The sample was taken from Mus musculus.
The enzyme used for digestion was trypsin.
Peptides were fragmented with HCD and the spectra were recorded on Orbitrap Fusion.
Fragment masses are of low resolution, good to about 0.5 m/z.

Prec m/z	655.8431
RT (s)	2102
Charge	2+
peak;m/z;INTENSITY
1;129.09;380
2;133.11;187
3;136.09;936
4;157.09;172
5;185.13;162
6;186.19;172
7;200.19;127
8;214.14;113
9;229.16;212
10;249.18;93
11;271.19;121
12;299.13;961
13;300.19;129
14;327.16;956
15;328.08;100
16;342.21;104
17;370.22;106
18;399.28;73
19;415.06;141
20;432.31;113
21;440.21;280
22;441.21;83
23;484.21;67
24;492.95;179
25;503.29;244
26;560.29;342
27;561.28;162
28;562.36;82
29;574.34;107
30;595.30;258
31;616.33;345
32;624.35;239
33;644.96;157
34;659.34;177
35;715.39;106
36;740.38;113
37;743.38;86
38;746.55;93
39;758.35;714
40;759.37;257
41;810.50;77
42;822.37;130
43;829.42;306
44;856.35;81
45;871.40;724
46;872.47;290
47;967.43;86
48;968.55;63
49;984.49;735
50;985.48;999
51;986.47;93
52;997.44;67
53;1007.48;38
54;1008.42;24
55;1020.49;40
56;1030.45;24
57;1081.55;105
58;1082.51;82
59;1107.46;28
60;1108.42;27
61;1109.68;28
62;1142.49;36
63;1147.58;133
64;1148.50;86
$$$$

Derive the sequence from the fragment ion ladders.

The precursor appears at m/z 655.8431 with charge 2+; its neutral mass is 1309.672 Da.

y ladder (C-terminus first), start = water + proton (19.018):
y(n) 432.31: +413.29 = an open gap
y(n) 595.30: +162.99 = Y
y(n) 758.35: +163.05 = Y
y(n) 871.40: +113.05 = L/I
y(n) 984.49: +113.09 = L/I
y(n) 1147.58: +163.09 = Y
Taking the last y ion from MH+ leaves 163.10 = Y

b ions read from the N-terminal end; the starting point is a proton (1.007):
b2 327.16: +326.15 = tentatively Y + Y
b3 440.21: +113.05 = L/I

So far the sequence reads YYLLYY(413.29 Da), with masses in place of the unread parts. L is written for L/I.

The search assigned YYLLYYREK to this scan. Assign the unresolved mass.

REK accounts for the 413.29 gap (calc. 413.239).
The whole peptide comes to 1309.671 Da, against 1309.672 measured.

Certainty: near certain
Peak labels:
- 299.13: a2
- 327.16: b2
- 984.49: y7
- 871.40: y6
- 758.35: y5
- 129.09: y1-H2O
- 872.47: y6 13C
- 440.21: b3
- 595.30: y4
- 759.37: y5 13C
- 492.95: y7++
- 1147.58: y8
- 740.38: y5-H2O
- 432.31: y3
- 1148.50: y8 13C
- 441.21: b3 13C
- 1007.48: a7